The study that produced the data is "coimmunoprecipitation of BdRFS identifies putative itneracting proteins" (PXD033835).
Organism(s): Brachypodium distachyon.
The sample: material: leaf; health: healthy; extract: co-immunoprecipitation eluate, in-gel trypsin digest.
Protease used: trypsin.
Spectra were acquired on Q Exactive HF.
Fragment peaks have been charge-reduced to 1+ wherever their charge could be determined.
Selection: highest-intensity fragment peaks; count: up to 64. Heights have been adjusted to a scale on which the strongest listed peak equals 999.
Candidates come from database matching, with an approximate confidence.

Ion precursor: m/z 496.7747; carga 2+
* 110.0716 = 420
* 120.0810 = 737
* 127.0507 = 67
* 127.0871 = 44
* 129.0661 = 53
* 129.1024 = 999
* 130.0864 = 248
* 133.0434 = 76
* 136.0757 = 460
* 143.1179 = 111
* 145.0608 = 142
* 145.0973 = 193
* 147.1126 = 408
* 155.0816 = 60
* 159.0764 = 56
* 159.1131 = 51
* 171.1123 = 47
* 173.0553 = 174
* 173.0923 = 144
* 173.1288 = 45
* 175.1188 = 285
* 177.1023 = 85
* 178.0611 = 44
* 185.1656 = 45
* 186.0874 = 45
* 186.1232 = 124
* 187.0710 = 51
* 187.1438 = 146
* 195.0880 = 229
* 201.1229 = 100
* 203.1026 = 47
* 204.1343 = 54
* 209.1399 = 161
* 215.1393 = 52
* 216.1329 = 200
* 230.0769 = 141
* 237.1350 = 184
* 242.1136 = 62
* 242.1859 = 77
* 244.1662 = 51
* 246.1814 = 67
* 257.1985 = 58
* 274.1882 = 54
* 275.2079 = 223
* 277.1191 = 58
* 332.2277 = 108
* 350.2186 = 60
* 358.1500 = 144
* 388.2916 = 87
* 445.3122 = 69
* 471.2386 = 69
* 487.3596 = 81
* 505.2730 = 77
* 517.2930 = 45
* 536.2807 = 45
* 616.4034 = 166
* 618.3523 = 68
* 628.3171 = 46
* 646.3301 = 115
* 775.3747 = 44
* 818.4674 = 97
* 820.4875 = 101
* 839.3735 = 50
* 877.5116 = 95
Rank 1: DGGFEVIKK, 0.99
Modifications: none
Chemical formula: C45H73N11O14
Share of listed intensity explained: 42%
Backbone bonds with an ion: 8 of 8
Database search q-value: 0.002
Source protein: Glutamine synthetase (LOC100842712, I1J2T4)
Location: 318-326
Organism: Brachypodium distachyon
Specificity: one end was not made by the enzyme
Fragment matches: {"immonium F": 120.08, "y(1)-H2O": 129.10, "y(1)-NH3": 130.09, "a(2)": 145.06, "y(1)": 147.11, "b(2)": 173.06, "b(3)": 230.08, "y(2)-H2O": 257.20, "y(2)": 275.21, "y(3)": 388.29, "y(4)": 487.36, "y(5)": 616.40, "y(7)": 820.49, "y(8)": 877.51}